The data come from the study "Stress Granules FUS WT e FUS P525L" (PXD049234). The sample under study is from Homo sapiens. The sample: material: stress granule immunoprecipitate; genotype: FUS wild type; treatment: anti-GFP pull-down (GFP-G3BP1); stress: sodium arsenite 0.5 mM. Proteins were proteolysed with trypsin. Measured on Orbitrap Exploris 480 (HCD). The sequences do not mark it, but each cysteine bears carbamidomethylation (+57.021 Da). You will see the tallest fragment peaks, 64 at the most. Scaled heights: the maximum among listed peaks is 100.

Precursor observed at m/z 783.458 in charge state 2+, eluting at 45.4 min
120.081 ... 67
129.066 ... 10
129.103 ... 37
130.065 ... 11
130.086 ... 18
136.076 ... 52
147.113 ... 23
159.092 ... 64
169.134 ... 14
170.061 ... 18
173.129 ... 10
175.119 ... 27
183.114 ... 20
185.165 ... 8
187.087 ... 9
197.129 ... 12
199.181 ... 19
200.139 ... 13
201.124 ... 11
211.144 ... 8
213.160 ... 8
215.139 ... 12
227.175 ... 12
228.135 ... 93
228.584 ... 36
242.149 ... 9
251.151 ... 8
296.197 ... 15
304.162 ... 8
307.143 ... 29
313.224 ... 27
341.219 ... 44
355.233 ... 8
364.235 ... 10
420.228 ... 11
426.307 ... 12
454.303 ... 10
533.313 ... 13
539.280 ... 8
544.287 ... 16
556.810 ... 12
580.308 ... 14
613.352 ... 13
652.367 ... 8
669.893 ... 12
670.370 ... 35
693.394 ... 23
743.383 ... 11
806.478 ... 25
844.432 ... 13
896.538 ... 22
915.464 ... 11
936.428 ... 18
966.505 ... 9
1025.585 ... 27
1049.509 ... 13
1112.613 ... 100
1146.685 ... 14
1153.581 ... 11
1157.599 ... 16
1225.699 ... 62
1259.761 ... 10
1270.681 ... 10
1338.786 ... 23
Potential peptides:
- AGVLLSEILHLLCK, confident
Explained intensity: 58%
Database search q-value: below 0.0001
Source protein: Eukaryotic translation initiation factor 4 gamma 3 (EIF4G3, O43432)
Species: Homo sapiens
Residues whose order the peaks leave open: A1-G2
Explained peaks: 147.11 (y1), 307.14 (y2), 420.23 (y3), 533.31 (y4), 1025.59 (y8), 1112.61 (y9), 556.81 (y9++), 1225.70 (y10), 613.35 (y10++), 1338.79 (y11), 669.89 (y11++), 129.07 (b2), 228.14 (b3), 341.22 (b4), 454.30 (b5), 670.37 (b7), 896.54 (b9), 1146.69 (b11), 1259.76 (b12), 129.10 (y1-H2O), 130.09 (y1-NH3), 652.37 (b7-H2O), 200.14 (a3), 313.22 (a4), 426.31 (a5), 173.13 (internal-LS-CO), 183.11 (internal-LS-H2O), 185.17 (internal-VL-CO), 199.18 (internal-LL-CO), 201.12 (internal-LS), 213.16 (internal-VL), 227.18 (internal-LL), 251.15 (internal-LH), 364.24 (internal-ILH)